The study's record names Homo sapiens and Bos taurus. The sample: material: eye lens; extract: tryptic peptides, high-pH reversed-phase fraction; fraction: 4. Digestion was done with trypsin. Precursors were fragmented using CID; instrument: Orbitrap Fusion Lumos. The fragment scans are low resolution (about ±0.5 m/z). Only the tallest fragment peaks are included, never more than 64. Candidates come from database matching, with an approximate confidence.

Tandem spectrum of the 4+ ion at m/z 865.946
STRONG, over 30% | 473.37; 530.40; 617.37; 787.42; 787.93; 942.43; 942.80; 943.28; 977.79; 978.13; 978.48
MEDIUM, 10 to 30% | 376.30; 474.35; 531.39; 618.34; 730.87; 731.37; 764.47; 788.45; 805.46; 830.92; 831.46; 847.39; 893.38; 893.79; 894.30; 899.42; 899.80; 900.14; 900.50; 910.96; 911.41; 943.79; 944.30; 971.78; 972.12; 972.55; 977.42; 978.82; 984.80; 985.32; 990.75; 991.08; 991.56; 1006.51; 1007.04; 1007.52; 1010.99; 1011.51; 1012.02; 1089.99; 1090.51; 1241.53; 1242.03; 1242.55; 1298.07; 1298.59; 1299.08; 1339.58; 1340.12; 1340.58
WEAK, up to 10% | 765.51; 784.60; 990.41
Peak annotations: 376.30 y1 | 473.37 y2 | 530.40 y3 | 617.37 y4 | 764.47 y5 | 978.48 y7 | 730.87 b11++ | 787.42 b12++ | 830.92 b13++ | 910.96 b14++ | 1010.99 b16++ | 1090.51 b18++ | 1298.07 b22++ | 1241.53 b21++ or y22-H2O++ | 474.35 y2 isotope | 531.39 y3 isotope | 618.34 y4 isotope | 765.51 y5 isotope
Candidates:
1. [+229.1629]-YRLPSNVDQSALSC[+57.0215]SLSADGMLTFSGPK[+229.1629] via the M+1 peak (confidence 85%)
2. something unlisted (confidence 15%)
Theoretical neutral mass: 3458.7580 Da
Share of listed intensity explained: 36%
Cleavages seen: 13 of 27
Protein match: Alpha-crystallin A chain (CRYAA, P02470)
Position in protein: 118-145
Organism: Bos taurus
Precursor neutral mass: 3459.755 Da (M+1 peak)
Order not shown by the fragments: Y1-A11, S15-L16, S17-A18, D19-M21